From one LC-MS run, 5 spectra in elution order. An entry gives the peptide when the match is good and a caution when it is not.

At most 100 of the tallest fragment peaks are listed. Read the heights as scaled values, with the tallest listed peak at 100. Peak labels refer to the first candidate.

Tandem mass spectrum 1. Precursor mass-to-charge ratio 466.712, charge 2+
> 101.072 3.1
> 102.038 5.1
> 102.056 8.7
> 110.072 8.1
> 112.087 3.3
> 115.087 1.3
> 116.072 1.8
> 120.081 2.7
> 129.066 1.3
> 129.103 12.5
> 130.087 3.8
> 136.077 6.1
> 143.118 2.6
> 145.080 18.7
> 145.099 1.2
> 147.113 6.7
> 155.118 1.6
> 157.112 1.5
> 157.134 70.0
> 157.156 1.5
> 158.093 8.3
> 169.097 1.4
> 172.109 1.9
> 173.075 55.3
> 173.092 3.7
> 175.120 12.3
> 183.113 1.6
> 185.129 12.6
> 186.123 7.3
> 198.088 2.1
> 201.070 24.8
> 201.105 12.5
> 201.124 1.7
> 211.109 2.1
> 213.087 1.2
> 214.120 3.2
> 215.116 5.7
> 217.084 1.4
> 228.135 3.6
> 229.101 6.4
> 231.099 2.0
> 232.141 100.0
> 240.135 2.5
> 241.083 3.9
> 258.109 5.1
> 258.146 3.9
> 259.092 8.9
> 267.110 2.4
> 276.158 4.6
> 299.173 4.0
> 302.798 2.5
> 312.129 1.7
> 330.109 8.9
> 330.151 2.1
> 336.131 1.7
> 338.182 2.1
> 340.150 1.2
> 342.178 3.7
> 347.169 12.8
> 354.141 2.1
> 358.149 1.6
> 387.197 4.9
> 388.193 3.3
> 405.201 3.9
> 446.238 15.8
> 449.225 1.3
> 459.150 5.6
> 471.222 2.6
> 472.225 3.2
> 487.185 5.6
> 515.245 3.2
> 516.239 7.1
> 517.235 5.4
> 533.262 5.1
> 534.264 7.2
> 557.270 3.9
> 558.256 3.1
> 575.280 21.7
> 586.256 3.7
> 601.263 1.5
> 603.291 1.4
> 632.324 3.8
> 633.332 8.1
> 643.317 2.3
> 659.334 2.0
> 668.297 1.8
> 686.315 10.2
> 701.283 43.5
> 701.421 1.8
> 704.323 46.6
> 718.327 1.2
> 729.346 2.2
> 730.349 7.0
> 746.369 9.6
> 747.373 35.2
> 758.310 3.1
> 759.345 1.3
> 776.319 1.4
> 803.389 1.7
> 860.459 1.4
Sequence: no peptide assigned
Precursor neutral mass: 931.409 Da

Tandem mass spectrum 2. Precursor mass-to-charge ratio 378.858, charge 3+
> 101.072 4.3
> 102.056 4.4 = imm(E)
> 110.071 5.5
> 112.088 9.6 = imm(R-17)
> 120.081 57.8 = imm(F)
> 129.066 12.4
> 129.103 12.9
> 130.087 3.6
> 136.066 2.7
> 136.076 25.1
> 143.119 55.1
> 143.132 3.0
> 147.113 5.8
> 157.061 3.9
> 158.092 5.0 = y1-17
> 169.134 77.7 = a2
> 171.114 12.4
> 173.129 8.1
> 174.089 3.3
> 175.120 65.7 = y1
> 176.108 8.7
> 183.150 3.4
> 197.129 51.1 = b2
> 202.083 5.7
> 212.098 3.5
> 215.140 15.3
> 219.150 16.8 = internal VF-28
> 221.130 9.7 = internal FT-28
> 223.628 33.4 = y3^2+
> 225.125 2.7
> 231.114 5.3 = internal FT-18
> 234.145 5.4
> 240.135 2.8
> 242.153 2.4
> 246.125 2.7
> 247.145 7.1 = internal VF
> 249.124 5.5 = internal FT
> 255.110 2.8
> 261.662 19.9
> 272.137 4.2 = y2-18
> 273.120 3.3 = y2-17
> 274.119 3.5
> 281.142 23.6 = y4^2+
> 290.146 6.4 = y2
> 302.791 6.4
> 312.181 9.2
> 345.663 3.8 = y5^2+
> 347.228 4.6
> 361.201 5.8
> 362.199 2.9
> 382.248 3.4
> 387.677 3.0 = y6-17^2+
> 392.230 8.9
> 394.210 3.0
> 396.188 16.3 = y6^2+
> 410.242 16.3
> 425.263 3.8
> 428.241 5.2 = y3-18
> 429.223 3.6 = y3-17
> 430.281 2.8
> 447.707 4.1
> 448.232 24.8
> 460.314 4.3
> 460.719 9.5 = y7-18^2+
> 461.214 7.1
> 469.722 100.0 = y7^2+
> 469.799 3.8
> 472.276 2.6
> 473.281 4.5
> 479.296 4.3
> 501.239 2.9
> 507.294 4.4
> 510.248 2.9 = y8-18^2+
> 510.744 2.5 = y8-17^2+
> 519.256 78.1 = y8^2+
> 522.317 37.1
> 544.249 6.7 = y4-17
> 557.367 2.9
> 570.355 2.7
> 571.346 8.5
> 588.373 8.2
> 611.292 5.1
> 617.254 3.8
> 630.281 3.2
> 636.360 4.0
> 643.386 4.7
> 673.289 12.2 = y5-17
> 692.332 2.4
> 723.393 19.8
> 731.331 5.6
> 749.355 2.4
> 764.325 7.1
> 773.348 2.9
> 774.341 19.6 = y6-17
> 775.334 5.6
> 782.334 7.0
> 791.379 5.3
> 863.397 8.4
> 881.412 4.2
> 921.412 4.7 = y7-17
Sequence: PVFTEDRDR
Estimated probability: 99%
Other candidates: nothing close
Chemical formula: C48H75N15O17
Precursor neutral mass: 1133.552 Da
Specificity: one end was not made by the enzyme

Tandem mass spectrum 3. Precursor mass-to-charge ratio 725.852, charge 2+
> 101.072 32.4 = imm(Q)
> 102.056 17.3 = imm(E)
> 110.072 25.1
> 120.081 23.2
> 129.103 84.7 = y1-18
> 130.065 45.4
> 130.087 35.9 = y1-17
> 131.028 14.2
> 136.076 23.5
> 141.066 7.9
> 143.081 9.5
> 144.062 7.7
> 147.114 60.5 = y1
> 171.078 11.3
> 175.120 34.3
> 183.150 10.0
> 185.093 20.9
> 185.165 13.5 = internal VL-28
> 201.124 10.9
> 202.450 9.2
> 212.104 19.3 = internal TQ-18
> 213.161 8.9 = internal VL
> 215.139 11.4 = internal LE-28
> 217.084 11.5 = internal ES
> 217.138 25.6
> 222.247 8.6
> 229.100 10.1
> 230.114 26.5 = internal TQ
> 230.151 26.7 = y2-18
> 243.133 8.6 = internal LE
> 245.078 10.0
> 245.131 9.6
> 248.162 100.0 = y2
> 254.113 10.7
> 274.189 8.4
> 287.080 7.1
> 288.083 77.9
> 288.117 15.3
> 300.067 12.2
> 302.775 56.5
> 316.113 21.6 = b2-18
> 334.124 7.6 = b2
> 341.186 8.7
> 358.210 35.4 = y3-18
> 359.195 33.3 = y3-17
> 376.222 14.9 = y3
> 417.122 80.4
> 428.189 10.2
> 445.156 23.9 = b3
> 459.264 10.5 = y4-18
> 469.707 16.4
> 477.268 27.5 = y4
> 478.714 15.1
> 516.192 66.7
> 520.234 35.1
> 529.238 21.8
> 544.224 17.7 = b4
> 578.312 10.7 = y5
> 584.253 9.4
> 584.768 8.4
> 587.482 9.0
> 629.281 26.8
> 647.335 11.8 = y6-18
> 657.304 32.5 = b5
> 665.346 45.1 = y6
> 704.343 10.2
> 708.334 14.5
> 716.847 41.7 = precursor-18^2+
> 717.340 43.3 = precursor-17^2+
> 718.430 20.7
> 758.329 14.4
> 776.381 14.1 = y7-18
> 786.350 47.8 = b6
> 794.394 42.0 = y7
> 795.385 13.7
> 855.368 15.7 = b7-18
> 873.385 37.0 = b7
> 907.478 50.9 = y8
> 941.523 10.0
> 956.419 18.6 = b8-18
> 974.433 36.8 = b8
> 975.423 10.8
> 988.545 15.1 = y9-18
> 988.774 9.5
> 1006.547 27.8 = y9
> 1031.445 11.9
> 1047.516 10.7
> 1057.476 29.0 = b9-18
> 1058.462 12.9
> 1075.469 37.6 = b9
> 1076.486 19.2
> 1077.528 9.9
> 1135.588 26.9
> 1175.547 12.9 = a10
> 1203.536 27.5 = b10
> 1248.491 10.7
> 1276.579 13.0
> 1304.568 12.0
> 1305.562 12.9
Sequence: M[+15.9949]WE[-18.0106]VLESTTQTK
Estimated probability: 55%
Other candidates: MW[+15.9949]E[-18.0106]VLESTTQTK, probability 10%; anything else, probability 35%
Precursor neutral mass: 1449.689 Da

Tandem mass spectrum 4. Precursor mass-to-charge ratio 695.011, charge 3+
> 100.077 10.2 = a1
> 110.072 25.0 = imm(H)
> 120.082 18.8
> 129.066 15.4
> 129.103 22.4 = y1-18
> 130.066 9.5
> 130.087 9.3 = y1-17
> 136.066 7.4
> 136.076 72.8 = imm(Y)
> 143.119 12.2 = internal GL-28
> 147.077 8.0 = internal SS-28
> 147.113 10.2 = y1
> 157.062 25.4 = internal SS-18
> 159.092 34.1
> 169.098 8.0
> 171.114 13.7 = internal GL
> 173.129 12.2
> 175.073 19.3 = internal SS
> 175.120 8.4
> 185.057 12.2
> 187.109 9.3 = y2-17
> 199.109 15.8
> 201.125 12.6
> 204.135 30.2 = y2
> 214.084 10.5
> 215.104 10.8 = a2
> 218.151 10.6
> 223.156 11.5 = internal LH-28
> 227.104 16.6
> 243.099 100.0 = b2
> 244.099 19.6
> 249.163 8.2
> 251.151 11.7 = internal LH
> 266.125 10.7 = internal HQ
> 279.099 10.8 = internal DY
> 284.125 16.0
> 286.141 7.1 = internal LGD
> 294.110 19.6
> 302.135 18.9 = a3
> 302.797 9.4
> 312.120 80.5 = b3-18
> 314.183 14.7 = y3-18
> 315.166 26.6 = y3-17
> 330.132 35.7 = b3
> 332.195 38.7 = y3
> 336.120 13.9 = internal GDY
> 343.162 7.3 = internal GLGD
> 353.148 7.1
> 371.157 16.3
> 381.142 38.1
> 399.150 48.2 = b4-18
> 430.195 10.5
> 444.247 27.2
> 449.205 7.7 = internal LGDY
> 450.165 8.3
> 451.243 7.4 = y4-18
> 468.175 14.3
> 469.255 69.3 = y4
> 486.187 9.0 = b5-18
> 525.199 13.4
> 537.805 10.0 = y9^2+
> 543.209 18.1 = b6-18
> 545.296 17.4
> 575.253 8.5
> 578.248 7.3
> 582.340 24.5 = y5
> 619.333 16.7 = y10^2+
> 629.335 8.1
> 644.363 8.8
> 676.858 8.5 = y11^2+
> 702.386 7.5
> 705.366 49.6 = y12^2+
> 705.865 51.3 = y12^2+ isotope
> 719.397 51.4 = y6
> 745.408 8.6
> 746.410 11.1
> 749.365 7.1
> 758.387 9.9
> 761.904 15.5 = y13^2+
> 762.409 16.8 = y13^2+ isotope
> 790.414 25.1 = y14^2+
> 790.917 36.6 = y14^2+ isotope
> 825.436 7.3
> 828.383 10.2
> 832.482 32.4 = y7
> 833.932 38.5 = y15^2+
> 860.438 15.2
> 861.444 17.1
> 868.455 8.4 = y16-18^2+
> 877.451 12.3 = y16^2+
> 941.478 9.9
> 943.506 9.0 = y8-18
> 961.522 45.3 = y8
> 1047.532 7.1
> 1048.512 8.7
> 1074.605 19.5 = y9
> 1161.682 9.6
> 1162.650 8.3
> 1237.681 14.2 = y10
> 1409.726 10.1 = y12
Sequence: [+27.9949]-VDSSSGLGDYLELHIHQGK
Estimated probability: 85%
Other candidates: anything else, probability 15%
Chemical formula: C90H139N25O32
Precursor neutral mass: 2082.011 Da

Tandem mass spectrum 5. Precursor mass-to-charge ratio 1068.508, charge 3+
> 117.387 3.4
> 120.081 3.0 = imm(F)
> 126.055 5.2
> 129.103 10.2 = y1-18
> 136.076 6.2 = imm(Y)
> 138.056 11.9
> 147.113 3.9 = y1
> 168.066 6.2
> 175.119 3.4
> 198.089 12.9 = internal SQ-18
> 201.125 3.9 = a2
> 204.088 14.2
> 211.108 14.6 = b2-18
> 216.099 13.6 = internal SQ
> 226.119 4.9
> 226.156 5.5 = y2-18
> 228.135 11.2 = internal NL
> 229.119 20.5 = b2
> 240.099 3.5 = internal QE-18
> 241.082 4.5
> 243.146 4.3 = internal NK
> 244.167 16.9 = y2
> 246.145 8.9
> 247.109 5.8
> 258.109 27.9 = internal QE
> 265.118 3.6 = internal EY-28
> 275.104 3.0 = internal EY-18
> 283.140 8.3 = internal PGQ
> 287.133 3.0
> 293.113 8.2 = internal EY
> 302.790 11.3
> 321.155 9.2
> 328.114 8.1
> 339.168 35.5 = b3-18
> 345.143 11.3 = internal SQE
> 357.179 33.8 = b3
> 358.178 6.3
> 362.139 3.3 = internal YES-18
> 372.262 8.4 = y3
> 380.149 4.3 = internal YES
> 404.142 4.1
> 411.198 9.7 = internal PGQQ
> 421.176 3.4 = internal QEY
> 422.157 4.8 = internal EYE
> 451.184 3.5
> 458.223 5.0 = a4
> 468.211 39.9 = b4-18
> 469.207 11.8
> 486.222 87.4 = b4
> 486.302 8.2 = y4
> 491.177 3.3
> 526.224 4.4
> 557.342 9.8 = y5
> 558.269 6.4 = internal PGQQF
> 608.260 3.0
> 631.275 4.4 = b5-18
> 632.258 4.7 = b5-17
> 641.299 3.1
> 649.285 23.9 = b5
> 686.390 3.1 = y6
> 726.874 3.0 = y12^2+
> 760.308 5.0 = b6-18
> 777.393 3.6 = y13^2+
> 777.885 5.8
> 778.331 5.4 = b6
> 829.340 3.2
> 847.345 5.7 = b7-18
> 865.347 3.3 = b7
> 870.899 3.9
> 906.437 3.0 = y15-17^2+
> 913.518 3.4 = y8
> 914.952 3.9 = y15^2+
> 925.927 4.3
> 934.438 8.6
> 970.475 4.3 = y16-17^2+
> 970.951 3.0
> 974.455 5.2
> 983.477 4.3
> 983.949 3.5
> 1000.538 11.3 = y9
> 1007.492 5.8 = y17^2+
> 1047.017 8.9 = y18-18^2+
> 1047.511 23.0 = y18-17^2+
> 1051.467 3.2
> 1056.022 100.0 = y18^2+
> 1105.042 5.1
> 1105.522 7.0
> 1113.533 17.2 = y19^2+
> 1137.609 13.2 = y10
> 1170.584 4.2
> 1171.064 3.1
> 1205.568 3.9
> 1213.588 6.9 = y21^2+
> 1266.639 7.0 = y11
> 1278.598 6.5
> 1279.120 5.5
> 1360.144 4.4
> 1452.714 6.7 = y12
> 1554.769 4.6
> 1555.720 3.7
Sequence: [+27.9949]-LSQEYESIDPGQQFTWEHSNLEANKPK
Estimated probability: 90%
Other candidates: nothing close
Chemical formula: C141H207N37O49
Precursor neutral mass: 3202.502 Da

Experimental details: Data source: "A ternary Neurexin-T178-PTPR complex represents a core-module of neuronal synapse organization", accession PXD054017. Species listed for the study: Mus musculus and Rattus norvegicus. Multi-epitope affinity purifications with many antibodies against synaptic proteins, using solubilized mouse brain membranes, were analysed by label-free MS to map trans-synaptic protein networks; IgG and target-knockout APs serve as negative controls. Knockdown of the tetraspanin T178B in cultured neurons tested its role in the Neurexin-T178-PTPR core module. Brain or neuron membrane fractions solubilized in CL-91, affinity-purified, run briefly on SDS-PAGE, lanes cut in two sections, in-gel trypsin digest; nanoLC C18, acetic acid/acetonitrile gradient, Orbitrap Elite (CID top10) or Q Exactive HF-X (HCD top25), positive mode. Protease: trypsin. Tandem mass spectra were obtained by HCD.